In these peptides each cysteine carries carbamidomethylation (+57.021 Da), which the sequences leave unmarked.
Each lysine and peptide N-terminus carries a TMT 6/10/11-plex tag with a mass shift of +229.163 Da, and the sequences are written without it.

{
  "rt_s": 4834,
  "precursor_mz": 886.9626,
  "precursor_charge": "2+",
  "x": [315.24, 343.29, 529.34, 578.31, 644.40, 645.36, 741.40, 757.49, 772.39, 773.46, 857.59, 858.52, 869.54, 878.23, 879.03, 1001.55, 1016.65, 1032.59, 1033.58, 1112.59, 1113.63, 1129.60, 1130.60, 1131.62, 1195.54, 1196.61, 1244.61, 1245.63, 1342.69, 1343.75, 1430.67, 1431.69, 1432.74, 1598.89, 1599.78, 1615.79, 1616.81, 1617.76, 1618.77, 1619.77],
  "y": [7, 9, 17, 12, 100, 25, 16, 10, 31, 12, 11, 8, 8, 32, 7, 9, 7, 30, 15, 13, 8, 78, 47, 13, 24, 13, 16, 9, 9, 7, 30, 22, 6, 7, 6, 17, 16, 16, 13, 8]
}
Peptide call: IGEDQLFYFQQR
Match probability: 99%
Mods: only the fixed ones
Chemical formula: C79[13C]4H122N19[15N]O23
Intensity explained: 81%
Bonds covered: 8 of 11
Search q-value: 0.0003
Source protein: Iron-regulated ABC transporter membrane component SufB (Synpcc7942_1735, Q31MF4)
Organism: Synechococcus elongatus
Peak labels: 644.40 [b4], 1129.60 [y8], 1130.60 [y8 13C], 878.23 [prec-H2O++], 772.39 [b5], 1032.59 [b7], 1430.67 [y11], 645.36 [b4 13C], 1195.54 [b8], 1431.69 [y11 13C], 529.34 [b3], 741.40 [y5], 1244.61 [y9], 1033.58 [b7 13C], 1112.59 [y8-NH3], 1196.61 [b8 13C], 578.31 [y4], 773.46 [b5 13C], 1245.63 [y9 13C], 1001.55 [y7], 343.29 [b1], 1342.69 [b9], 1113.63 [y8-NH3 13C], 315.24 [a1], 1598.89 [b11], 1343.75 [b9 13C], 1599.78 [b11 13C]

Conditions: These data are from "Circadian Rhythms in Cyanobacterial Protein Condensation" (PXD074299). The biological material was derived from Synechococcus elongatus PCC 7942 = FACHB-805. Sample details: strain: PCC 7942; time: dawn; extract: insoluble pellet fraction. The protease used was trypsin. MS2 spectra: CID, acquired on Orbitrap Fusion Lumos. Expect fragment mass errors of up to 0.5 m/z.